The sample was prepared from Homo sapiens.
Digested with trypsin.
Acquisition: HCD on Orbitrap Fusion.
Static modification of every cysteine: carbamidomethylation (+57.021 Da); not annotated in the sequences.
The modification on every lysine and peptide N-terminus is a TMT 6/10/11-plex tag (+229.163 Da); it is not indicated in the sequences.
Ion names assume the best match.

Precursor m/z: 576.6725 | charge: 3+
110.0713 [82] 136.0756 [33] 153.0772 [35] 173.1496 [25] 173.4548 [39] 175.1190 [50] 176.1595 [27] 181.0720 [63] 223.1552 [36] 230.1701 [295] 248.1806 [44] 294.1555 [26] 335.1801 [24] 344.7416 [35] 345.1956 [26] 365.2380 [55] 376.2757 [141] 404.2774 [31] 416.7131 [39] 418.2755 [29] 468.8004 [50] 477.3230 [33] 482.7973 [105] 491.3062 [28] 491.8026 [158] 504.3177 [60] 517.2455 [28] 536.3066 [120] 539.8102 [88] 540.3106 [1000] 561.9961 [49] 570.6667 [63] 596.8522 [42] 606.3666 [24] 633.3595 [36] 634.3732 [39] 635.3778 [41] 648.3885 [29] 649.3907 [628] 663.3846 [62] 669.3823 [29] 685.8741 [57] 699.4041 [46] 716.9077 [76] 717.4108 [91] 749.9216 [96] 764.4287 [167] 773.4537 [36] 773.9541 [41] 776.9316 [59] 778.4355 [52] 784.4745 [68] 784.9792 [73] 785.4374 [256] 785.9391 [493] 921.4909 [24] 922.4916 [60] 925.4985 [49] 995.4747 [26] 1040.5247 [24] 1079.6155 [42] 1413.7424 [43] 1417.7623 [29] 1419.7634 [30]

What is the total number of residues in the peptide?
A total of 8 residues.

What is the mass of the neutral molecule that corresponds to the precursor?
Neutral mass: 1726.996 Da; formula: (m/z − 1.00728) × 3.

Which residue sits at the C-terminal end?
K (lysine).

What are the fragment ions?
intact tag (230.1701); b2²⁺ (344.7416); y1 (376.2757); b3²⁺ (418.2755); b4²⁺ (482.7973); y2 (536.3066); b5²⁺ (540.3106); precursor-H2O³⁺ (570.6667); b6²⁺ (596.8522); internal KFE (634.3732); y3 (649.3907); y7²⁺ (699.4041); y6 (1040.5247); b5 (1079.6155)

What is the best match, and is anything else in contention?
TKFEN[+0.9840]LCK (prob. 99%)